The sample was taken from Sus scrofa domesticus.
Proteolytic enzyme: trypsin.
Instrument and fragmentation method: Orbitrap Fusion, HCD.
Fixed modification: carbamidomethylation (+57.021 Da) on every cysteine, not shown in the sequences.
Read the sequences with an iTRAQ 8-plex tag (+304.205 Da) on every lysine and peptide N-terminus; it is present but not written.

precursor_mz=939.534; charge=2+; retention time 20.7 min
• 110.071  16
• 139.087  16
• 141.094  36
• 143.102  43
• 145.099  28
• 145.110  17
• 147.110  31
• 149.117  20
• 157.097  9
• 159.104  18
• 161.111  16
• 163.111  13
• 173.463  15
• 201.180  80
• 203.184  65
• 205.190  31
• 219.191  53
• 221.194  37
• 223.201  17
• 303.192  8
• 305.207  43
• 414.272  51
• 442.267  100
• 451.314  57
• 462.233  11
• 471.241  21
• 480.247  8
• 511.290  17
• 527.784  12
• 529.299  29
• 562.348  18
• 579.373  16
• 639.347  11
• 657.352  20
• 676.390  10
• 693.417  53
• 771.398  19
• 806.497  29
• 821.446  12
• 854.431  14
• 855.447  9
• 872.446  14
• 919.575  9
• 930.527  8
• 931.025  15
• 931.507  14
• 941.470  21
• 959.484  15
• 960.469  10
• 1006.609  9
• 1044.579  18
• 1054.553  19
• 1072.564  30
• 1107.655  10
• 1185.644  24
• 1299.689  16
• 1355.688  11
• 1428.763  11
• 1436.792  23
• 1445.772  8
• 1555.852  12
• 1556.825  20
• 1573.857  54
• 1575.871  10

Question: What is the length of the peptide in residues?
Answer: 11 residues in total.

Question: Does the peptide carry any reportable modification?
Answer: Modifications to report: none.

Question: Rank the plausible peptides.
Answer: HSQNTSLINQK
Reliability: confident
Could also be: none in contention

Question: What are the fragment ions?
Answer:
imm(H): 110.071
cleaved tag: 305.207
a1: 414.272
b1: 442.267
y1: 451.314
b6-18^2+: 471.241
b6^2+: 480.247
b2-18: 511.290
b7-18^2+: 527.784
b2: 529.299
y2-17: 562.348
y2: 579.373
b3-18: 639.347
b3: 657.352
y3-17: 676.390
y3: 693.417
b4: 771.398
y4: 806.497
b5-18: 854.431
b5: 872.446
y5: 919.575
prec-18^2+: 930.527
prec-17^2+: 931.025
b6-18: 941.470
b6: 959.484
y6: 1006.609
b7-18: 1054.553
b7: 1072.564
y7: 1107.655
b8: 1185.644
b9: 1299.689
y10: 1436.792

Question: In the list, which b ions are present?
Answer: b1, b2, b3, b4, b5, b6, b7, b8 and b9.

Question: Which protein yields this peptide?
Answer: Myosin-7 (MYH7, P79293), residues 1717 to 1727 (shared; other genes: 14).

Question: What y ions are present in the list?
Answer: y1, y2, y3, y4, y5, y6, y7 and y10.

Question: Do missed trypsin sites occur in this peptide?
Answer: None.